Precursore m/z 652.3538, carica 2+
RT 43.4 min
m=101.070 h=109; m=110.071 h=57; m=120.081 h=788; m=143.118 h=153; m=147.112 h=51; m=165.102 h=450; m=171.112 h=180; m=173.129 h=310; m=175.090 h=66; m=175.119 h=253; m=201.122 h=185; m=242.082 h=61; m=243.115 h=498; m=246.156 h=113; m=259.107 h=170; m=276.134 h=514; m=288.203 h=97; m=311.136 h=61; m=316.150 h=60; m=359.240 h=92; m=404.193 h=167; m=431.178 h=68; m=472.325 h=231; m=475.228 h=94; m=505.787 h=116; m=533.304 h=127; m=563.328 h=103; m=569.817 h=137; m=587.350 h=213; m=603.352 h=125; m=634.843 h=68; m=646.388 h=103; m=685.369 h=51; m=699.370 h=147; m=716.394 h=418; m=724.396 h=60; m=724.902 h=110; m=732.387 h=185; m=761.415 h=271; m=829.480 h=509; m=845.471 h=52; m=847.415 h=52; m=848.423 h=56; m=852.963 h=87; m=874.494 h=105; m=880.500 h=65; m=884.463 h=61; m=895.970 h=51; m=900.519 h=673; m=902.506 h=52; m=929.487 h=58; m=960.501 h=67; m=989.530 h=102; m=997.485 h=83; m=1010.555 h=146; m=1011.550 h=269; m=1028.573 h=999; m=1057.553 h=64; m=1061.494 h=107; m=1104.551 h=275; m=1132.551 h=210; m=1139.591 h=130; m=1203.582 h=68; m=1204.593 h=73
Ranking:
- FQQALEDLIAR: near certain, 99%
Monoisotopic mass: 1302.6932 Da; Precursor error: -0.1 ppm; Explained intensity: 54%; Stretches of unproven order: F1-Q2
Explained peaks: imm(Q) (101.070), imm(F) (120.081), y1 (175.119), y2 (246.156), b2-NH3 (259.107), b2 (276.134), y3 (359.240), b3 (404.193), y4 (472.325), b4 (475.228), y9-H2O^2+ (505.787), y10-H2O^2+ (569.817), y5 (587.350), y6-NH3 (699.370), y6 (716.394), y7 (829.480), y8 (900.519), y9-H2O (1010.555), y9-NH3 (1011.550), y9 (1028.573)

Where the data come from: Sample details: run type: standard. The peptide ions were fragmented by HCD. The peptides are synthetic standards.